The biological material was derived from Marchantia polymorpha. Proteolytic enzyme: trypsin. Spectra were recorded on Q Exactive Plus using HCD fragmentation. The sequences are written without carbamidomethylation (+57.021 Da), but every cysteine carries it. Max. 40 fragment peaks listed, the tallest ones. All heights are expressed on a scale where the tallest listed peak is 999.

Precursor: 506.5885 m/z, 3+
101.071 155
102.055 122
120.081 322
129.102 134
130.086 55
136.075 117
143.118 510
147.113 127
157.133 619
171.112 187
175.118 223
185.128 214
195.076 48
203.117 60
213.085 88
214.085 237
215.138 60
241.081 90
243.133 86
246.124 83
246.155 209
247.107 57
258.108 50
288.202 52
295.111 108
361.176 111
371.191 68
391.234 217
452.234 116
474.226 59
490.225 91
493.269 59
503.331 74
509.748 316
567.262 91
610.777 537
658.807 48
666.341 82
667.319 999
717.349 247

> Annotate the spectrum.
175.118 → y1 +R
452.234 → y7++
509.748 → y8++ +D
567.262 → y9++ +D
610.777 → y10++ +S
667.319 → y11++ +I
185.128 → b2 +AI
658.807 → y11-NH3++
157.133 → a2
258.108 → EQ internal
101.071 → Q immonium
102.055 → E immonium

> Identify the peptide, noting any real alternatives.
AIISDDRVEQSER
Conf.: confident

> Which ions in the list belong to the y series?
y1, y7, y8, y9, y10 and y11.

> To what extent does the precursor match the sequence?
The mass error is -2.9 ppm, as the calculated m/z is 506.5900.

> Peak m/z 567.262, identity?
Ion y9++ is the peak at m/z 567.262: the last 9 residues (DDRVEQSER), charge 2+.